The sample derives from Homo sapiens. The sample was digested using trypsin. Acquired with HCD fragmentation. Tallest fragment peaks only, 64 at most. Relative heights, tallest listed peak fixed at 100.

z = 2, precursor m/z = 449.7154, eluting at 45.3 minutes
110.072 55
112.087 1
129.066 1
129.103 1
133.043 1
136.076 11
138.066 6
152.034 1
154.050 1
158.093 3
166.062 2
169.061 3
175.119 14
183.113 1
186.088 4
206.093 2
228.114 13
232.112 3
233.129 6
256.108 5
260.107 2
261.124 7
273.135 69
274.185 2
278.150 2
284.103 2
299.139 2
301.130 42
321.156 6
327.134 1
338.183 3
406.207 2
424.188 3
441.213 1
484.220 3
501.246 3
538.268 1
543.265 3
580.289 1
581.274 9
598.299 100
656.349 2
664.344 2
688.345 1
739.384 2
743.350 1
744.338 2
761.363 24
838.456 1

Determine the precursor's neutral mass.
897.416 Da, i.e. (m/z − 1.00728) × 2.

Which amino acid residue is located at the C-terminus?
It is arginine (R).

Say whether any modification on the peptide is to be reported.
Nope.

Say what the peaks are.
175.119 y1 +R, 338.183 y2 +Y, 501.246 y3 +Y, 598.299 y4 +P, 761.363 y5 +Y, 301.130 b2 +HY, 158.093 y1-NH3, 321.156 y2-NH3, 484.220 y3-NH3, 580.289 y4-H2O, 581.274 y4-NH3, 744.338 y5-NH3, 273.135 a2, 233.129 internal-YP-CO, 261.124 internal-YP, 299.139 internal-YY-CO, 327.134 internal-YY, 424.188 internal-YPY, 110.072 H immonium, 112.087 R-NH3 immonium, 136.076 Y immonium

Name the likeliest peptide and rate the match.
* HYPYYR (99%)

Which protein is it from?
Forkhead box protein K1 (FOXK1, P85037), residues 338 to 343.